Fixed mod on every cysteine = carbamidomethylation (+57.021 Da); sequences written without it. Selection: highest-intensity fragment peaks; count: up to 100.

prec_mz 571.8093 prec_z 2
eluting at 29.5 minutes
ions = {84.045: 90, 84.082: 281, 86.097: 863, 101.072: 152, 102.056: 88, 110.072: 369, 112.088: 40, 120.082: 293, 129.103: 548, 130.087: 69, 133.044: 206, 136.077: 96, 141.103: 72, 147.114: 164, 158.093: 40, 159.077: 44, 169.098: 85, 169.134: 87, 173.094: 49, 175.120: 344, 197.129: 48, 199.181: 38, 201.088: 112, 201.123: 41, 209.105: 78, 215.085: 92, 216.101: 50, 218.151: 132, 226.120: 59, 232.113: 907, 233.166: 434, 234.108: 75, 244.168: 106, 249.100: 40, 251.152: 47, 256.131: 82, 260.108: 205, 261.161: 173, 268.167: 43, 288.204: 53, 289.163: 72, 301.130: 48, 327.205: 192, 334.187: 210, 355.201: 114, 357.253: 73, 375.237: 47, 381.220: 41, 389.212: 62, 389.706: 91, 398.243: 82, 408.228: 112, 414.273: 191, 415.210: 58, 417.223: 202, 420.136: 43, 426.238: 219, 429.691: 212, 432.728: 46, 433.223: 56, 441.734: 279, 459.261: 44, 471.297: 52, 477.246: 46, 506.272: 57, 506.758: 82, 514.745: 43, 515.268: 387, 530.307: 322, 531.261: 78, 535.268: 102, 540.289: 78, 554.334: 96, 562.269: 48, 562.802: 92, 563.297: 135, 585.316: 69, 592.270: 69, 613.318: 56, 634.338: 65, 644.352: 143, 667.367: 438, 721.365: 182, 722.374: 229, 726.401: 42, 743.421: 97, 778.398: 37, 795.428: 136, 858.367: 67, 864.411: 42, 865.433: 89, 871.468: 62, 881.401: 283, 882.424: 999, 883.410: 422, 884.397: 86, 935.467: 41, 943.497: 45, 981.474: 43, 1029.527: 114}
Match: IFSQHLQNR (prob. 99%)
Formula: C50H79N17O14 | Calculated monoisotopic mass: 1141.5992 Da | Mass error: +4.2 ppm | Share of listed intensity explained: 39% | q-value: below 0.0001 | Protein's organism: Homo sapiens | Neutral mass: 1141.604 Da
Ion assignments: 84.05 (Q-NH3 immonium), 86.10 (L/I immonium), 101.07 (Q immonium), 110.07 (H immonium), 112.09 (R-NH3 immonium), 120.08 (F immonium), 158.09 (y1-NH3), 175.12 (y1), 233.17 (a2), 261.16 (b2), 289.16 (y2), 334.19 (y5²⁺), 389.71 (y6-NH3²⁺), 417.22 (y3), 432.73 (y7-H2O²⁺), 433.22 (y7-NH3²⁺), 441.73 (y7²⁺), 506.76 (y8-NH3²⁺), 515.27 (y8²⁺), 530.31 (y4), 562.80 (p-H2O²⁺), 563.30 (p-NH3²⁺), 585.32 (a5), 613.32 (b5), 667.37 (y5), 726.40 (b6), 778.40 (y6-NH3), 795.43 (y6), 865.43 (y7-NH3), 1029.53 (y8)
Further peaks fit a co-eluting peptide: CVCSVCTVR/2 at m/z 570.75, with 260.11 (b2), 375.24 (y3), 420.14 (b3), 535.27 (y4), 634.34 (y5), 881.40 (y7)

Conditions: organism=Homo sapiens. Sample details: strain: HEK293T; material: cells; genotype: overexpression of Flag-tagged human RIPK1; treatment: anti-Flag pull-down of Flag-RIPK1; extract: anti-Flag immunoprecipitate, in-gel tryptic digest. Digest: trypsin. Fragmentation was carried out by HCD, with Orbitrap Fusion as the instrument.